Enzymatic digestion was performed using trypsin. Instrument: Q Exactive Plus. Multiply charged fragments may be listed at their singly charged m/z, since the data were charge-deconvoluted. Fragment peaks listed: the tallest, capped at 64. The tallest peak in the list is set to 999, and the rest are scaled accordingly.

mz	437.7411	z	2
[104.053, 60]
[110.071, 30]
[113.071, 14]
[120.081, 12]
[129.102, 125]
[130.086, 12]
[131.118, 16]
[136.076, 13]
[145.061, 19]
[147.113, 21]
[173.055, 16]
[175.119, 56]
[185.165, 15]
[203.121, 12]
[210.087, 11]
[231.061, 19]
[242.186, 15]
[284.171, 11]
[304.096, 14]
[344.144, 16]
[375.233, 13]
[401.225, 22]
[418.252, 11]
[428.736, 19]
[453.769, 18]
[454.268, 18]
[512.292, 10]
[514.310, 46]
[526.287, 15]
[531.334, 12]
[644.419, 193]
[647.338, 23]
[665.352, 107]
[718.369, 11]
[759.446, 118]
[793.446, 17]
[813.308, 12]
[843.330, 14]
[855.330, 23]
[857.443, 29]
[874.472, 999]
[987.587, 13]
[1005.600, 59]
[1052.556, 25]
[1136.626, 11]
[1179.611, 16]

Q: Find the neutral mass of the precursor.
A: By the relation M = (m/z − 1.00728) × 2, M is 873.468 Da.

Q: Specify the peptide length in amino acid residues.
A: 7 amino acid residues.

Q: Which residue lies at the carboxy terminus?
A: Residue: arginine (R).

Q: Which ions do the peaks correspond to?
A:
175.119  y1+
418.252  y3+
531.334  y4+
644.419  y5+
759.446  y6+
231.061  b2+
344.144  b3+
401.225  y3-NH3+
514.310  y4-NH3+
428.736  p-H2O++
874.472  p+

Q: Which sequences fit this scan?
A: DDILSRR (prob. 98%)

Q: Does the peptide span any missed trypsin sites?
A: 1 in total, after R6.

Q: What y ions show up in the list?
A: y1, y3, y4, y5 and y6.

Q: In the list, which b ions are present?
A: b2 and b3.

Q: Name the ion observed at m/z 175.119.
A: The annotation at m/z 175.119 is y1+, which stands for the last residue (R), charge 1+.